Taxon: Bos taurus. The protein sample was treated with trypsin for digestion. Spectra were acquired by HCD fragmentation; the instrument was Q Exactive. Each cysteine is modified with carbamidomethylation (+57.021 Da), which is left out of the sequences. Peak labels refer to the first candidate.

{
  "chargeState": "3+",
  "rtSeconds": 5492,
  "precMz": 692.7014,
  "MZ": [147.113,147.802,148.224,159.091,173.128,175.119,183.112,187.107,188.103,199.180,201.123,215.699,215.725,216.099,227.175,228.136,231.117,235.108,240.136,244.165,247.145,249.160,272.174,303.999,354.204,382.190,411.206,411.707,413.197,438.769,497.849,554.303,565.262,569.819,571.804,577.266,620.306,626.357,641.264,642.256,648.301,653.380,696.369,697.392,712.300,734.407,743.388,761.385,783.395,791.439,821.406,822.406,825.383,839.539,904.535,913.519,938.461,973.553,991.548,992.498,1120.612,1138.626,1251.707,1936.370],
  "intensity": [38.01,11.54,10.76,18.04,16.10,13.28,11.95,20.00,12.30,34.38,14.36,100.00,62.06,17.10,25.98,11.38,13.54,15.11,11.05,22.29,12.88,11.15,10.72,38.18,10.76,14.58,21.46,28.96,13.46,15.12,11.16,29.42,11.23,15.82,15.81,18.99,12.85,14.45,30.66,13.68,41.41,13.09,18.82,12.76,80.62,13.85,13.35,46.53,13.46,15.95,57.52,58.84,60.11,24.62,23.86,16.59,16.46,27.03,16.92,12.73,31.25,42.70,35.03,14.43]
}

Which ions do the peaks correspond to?
| m/z | ion |
|---|---|
| 147.113 | y1 +K |
| 641.264 | y5 |
| 712.300 | y6 +A |
| 825.383 | y7 +L |
| 413.197 | y7(2+) |
| 938.461 | y8 +L |
| 227.175 | b2 +LL |
| 791.439 | b7 |
| 904.535 | b8 +I |
| 991.548 | b9 +S |
| 1138.626 | b10 +F |
| 569.819 | b10(2+) |
| 1251.707 | b11 +L |
| 626.357 | b11(2+) |
| 577.266 | y5-CH4SO |
| 648.301 | y6-CH4SO |
| 761.385 | y7-CH4SO |
| 973.553 | b9-H2O |
| 1120.612 | b10-H2O |
| 199.180 | a2 |

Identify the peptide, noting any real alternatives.
LLIEHQGISFLLAEM(ox)AM(ox)K
Match probability: 99%

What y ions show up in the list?
y1, y5, y6, y7 and y8.

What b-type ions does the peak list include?
b2, b7, b8, b9, b10 and b11.